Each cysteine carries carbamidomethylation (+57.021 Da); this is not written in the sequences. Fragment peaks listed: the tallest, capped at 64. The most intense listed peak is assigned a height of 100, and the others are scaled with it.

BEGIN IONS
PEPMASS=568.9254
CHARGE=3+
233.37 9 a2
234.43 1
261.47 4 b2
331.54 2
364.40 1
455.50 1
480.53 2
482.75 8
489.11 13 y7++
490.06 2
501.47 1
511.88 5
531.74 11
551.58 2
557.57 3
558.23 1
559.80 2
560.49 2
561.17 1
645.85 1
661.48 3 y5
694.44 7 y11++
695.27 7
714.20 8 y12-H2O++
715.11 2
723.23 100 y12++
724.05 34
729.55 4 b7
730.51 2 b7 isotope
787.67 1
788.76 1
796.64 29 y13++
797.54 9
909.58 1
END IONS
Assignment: IFGPAKDWECHCGK
Posterior probability: 99%
Could also be: none
Modifications: only the fixed ones | Formula: C75H109N21O21S2 | Calculated mass: 1703.7548 Da | Precursor error: -0.3 ppm | Share of listed intensity explained: 64% | Backbone bonds with an ion: 5 of 13

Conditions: Species listed for the study: Synechococcus sp. and Picosynechococcus sp. PCC 7002. APEX2 proximity labelling was used to map the thylakoid lumen proteome of the cyanobacterium Synechococcus sp. PCC 7002. Biotinylated proteins from cells expressing lumen-targeted PsbU-APEX2 were compared with those from cells expressing cytoplasmic GFP-APEX2 (two independent samples each) by label-free proteomics. Conditions of this sample: strain: PCC 7002; material: cells; medium: A+ medium, 37 °C, continuous light; treatment: biotin-phenol 2.5 mM 30 min then H2O2 10 mM 1 min (APEX2 labelling); extract: streptavidin enrichment of biotinylated proteins, on-bead trypsin digest. Protease for the digest: trypsin. MS instrument: Q Exactive HF-X. MS2 resolution: low (0.5 m/z tolerance).